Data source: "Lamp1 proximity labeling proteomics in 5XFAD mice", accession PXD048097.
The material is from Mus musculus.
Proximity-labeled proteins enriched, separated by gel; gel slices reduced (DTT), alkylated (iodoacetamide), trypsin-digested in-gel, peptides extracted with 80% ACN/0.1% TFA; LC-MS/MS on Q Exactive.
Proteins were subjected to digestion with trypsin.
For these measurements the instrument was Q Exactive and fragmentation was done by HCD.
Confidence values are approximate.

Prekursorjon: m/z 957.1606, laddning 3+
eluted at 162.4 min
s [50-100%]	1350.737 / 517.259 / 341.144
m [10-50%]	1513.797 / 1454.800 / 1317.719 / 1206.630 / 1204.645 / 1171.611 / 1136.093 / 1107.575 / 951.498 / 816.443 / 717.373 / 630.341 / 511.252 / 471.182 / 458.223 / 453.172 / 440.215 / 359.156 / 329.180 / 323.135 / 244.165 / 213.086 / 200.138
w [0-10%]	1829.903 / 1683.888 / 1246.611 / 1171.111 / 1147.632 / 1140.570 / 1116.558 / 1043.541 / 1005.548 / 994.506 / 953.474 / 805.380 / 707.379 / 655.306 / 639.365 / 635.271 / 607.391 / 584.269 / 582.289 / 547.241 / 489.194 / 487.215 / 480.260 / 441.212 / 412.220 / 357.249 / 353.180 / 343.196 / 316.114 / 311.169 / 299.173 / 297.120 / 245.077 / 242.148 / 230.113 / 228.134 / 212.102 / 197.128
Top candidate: ETQVAAMEVGGITQHIGAFLVSLPSGEK
Probability: 90%
Formula: C126H205N33O41S; Calculated monoisotopic mass: 2868.4691 Da; Explained intensity: 59%; Bonds covered: 13 of 27; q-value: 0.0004; Species: Mus musculus; Neutral mass: 2868.460 Da
Marked peaks: y5 = 517.259; y6 = 630.341; y7 = 717.373; y8 = 816.443; y11 = 1147.632; y12 = 1204.645; y13 = 1317.719; y14 = 1454.800; y16 = 1683.888; y20++ = 1005.548; y23++ = 1171.111; y24++ = 1206.630; b3 = 359.156; b4 = 458.223; b2-H2O = 213.086; b3-H2O = 341.144; b4-H2O = 440.215; b5-H2O = 511.252; b6-H2O = 582.289; precursor-NH3+++ = 951.498; int(QV-CO) = 200.138; int(TQ-H2O) = 212.102; int(QV) = 228.134; int(TQ) = 230.113; int(VAA) = 242.148; int(TQV-H2O) = 311.169; int(TQV) = 329.180; int(ITQ) = 343.196; y23++ M+1 = 1171.611
Probable second peptide in the scan: SGTDGAIALTGVDEAYPLEEFQHLLPK, charge 3, m/z 957.82; its peaks: y2 = 244.165; y3 = 357.249; b6 = 489.194; y5 = 607.391; y11 = 1350.737; y12 = 1513.797